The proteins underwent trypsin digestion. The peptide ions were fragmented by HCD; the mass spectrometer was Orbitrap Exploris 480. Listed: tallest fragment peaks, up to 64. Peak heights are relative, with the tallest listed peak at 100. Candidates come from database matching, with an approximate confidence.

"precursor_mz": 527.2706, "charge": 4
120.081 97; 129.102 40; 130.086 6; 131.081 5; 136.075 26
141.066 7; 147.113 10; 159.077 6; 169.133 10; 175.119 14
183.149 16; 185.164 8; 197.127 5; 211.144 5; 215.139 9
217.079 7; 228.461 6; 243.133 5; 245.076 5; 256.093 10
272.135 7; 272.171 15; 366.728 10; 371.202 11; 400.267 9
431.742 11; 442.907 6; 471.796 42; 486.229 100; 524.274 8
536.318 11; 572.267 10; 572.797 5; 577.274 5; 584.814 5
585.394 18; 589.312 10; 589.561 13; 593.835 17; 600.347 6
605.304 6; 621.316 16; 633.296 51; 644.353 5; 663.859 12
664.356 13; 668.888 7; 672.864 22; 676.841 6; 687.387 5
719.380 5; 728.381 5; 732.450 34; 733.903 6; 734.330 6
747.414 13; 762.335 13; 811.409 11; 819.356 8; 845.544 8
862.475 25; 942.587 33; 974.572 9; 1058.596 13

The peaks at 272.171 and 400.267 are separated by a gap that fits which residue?
The residue matching the gap of 128.096 is lysine (K), residue mass 128.095.

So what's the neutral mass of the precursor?
Neutral mass: 2105.053 Da; formula: (m/z − 1.00728) × 4.

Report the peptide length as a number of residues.
Peptide length = 18 residues.

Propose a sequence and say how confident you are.
RDVDFEGTDEPIFGKKPR
Confidence: very high, 99%
Other contenders: none found

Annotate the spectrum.
120.081 immonium F | 131.081 internal-GT-CO | 141.066 internal-GT-H2O | 159.077 internal-GT | 175.119 y1 | 183.149 internal-PI-CO | 211.144 internal-PI | 217.079 internal-TD | 245.076 internal-DE | 272.135 b2 | 272.171 y2 | 366.728 y6++ | 371.202 b3 | 400.267 y3 | 471.796 y8++ | 486.229 b4 | 536.318 y9++ | 593.835 y10++ | 605.304 a5 | 633.296 b5 | 644.353 y11++ | 663.859 y12-H2O++ | 664.356 y12-NH3++ | 672.864 y12++ | 728.381 y13-H2O++ | 732.450 y6 | 762.335 b6 | 819.356 b7 | 845.544 y7 | 942.587 y8

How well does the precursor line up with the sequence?
Calculated m/z 527.2708 implies an error of -0.4 ppm.

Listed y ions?
y1, y2, y3, y6, y7, y8, y9, y10, y11 and y12.